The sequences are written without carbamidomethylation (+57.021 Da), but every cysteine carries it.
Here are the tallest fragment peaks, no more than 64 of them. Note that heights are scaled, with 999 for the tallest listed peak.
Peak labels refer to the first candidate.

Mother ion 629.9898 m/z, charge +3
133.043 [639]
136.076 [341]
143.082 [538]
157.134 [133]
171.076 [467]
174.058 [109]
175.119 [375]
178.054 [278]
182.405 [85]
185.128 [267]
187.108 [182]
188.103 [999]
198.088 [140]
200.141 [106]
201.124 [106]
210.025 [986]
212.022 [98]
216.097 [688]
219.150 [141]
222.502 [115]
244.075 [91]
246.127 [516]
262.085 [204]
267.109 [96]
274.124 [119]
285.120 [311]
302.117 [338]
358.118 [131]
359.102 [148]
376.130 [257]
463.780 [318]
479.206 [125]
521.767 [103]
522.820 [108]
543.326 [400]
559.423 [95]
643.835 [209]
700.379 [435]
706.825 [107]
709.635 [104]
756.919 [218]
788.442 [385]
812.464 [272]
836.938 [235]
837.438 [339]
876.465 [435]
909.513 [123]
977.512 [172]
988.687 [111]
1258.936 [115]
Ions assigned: 175.119 y1, 543.326 y5, 463.780 y8++, 643.835 y11++, 700.379 y12++, 756.919 y13++, 836.938 y14++, 216.097 b2, 376.130 b3, 198.088 b2-H2O, 358.118 b3-H2O, 359.102 b3-NH3, 188.103 a2, 133.043 immonium C(cam), 837.438 y14++ 13C
Possible identities:
  NTCILMNDQRVPLGTR, probable, 90%
Mods: only the fixed ones
Matched intensity: 41%
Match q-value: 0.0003
From protein: Ribosomal protein L14, putative (LtaPh_3437500, A0A640KRQ9)
Position in protein: 150-165

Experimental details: The study's record names Leishmania tarentolae and Trypanosoma cruzi cruzi. enzyme=trypsin. Instrument used: Q Exactive.